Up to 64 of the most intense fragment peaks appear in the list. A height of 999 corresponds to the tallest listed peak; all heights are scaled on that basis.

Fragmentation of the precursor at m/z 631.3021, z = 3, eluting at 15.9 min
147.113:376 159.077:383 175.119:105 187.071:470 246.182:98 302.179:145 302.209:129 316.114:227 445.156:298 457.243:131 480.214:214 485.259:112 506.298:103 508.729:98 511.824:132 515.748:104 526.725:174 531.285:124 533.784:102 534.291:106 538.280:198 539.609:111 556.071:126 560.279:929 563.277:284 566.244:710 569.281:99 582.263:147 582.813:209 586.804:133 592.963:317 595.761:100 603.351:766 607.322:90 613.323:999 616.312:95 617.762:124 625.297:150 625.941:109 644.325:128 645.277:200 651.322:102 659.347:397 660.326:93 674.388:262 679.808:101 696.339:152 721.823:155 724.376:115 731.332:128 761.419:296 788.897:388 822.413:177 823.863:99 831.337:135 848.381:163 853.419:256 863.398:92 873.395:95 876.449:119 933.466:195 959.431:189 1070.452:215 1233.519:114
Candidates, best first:
  DAEEKEEKGDSAPPYVK 99%
Molecular formula: C81H126N20O32
Calculated mass: 1890.8847 Da
Share of listed intensity explained: 52%
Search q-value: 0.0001
Protein: non-specific serine/threonine protein kinase (TGME49_253440, S8FAN7)
Residues the ladder does not order: P14-Y15
Peak identities:
- y1, 147.113
- y2, 246.182
- y4, 506.298
- y5, 603.351
- y5^2, 302.179
- y6, 674.388
- y7, 761.419
- y8, 876.449
- y9, 933.466
- y10^2, 531.285
- y12^2, 660.326
- y13^2, 724.376
- y14^2, 788.897
- y15^2, 853.419
- y15^3, 569.281
- y16^3, 592.963
- b2, 187.071
- b3, 316.114
- b4, 445.156
- b7, 831.337
- b8, 959.431
- b9^2, 508.729
- b10^2, 566.244
- b12^2, 645.277
- b15^2, 823.863
- b16^2, 873.395
- y11-H2O^2, 586.804
- y12-H2O^2, 651.322
- a2, 159.077
- prec-H2O^3, 625.297
- internal PPYV, 457.243

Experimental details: The sample comes from Toxoplasma gondii ME49. Proximity-labelling proteomics in Toxoplasma gondii to map protein neighbourhoods of the inner conoid. CF5-TurboID samples were compared with cytosolic TurboID controls, and N- and C-terminal ICAT TurboID fusions were compared with matching controls, with two to three biological replicates each. Digestion: trypsin.